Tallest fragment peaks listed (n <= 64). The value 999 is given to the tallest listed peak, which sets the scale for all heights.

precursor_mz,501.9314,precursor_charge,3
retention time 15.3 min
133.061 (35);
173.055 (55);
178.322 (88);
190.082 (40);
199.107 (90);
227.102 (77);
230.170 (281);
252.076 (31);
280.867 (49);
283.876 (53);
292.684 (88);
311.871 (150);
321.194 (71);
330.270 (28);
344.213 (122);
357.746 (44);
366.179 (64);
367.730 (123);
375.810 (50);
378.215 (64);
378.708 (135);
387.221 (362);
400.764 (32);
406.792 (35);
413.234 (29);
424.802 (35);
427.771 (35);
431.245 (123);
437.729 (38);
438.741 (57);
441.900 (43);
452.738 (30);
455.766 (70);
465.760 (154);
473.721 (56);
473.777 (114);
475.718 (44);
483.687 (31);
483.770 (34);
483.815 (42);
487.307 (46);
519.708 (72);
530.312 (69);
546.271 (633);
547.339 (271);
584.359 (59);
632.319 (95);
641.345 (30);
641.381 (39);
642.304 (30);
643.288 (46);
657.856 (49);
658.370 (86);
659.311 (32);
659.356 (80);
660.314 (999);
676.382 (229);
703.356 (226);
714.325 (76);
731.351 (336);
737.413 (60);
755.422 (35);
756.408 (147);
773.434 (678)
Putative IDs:
1. (tmt)-NSDNAPEK(tmt)GN | 99%
Formula: C56[13C]8H104N16[15N]2O23
Matched intensity: 75%
Backbone bonds with an ion: 9 of 9
Protein: Bridging integrator 1 (Bin1, A0AAQ4VMS1)
Residues: 269-278
Measured neutral mass: 1502.772 Da
Cleavage: one end was not made by the enzyme
Fragment matches: y1 133.061 | y2 190.082 | y3 547.339 | y4 676.382 | y5 773.434 | y5++ 387.221 | b1 344.213 | b2 431.245 | b3 546.271 | b4 660.314 | b5 731.351 | b8++ 657.856 | y2-NH3 173.055 | y3-NH3 530.312 | y4-H2O 658.370 | y4-NH3 659.356 | y5-H2O 755.422 | y5-NH3 756.408 | y5-H2O++ 378.215 | y5-NH3++ 378.708 | b2-H2O 413.234 | b4-H2O 642.304 | b4-NH3 643.288 | b5-NH3 714.325 | a4 632.319 | a5 703.356 | internal-PE-CO 199.107 | internal-PE 227.102 | internal-EK(tmt) 487.307 | internal-PEK(tmt) 584.359 | internal-PEK(tmt)G 641.381 | intact tag 230.170

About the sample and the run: Sample from Mus musculus. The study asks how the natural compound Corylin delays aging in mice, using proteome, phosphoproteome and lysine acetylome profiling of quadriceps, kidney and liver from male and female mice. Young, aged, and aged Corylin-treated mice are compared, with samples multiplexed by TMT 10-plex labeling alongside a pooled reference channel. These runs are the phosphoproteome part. Recorded for this sample: strain: C57BL/6J; material: quadriceps muscle; extract: TiO2 phosphopeptide enrichment (acetyl-lysine flow-through); sex: female; mixed groups: young, aged, aged + Corylin, pooled reference. Cleaved with trypsin. Data acquired on Orbitrap Fusion Lumos.